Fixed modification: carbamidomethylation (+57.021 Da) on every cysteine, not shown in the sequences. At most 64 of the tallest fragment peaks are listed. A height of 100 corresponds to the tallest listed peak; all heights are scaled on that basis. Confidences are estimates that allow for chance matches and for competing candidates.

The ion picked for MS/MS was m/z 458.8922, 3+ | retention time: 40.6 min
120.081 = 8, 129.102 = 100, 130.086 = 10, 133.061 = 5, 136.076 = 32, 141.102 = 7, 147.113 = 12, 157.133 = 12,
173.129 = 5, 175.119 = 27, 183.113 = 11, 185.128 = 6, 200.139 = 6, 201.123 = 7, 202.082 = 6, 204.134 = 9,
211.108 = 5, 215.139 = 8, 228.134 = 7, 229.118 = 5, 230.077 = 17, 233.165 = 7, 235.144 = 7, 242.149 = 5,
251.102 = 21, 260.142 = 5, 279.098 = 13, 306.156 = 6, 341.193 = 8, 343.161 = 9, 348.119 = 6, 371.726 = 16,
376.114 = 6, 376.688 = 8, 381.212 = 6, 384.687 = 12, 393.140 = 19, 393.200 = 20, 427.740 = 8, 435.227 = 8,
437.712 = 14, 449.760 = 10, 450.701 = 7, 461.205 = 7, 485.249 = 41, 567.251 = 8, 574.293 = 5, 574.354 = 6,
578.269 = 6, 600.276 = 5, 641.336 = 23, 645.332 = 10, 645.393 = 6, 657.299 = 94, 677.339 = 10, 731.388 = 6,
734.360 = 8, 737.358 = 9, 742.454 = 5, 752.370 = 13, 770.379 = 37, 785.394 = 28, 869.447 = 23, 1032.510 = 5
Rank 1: INDYVEK[Formyl]GSHGK
Assignment confidence: high
Modifications: formylation on K7; Theoretical neutral mass: 1373.6575 Da; Precursor mass error: -2.0 ppm; Explained intensity: 43%; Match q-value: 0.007
Interpreted peaks: {"129.102": "y1-H2O", "130.086": "y1-NH3", "136.076": "imm. Y", "147.113": "y1", "200.139": "a2", "204.134": "y2", "211.108": "b2-NH3", "228.134": "b2", "341.193": "y3", "343.161": "b3", "376.688": "y7-H2O^2", "393.140": "internal NDY", "435.227": "y8^2", "485.249": "y5", "641.336": "y6", "752.370": "y7-H2O", "770.379": "y7", "869.447": "y8", "1032.510": "y9"}

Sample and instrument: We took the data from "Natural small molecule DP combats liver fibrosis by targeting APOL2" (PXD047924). In terms of species, the sample is from Homo sapiens. The sample: strain: LX-2; material: hepatic stellate cells (live-cell labeling); comparison: 20 µM DP-PT probe versus 20 µM DP-PT probe plus 100 µM DP. The enzyme used for digestion was trypsin. Run on Q Exactive, fragmented with HCD.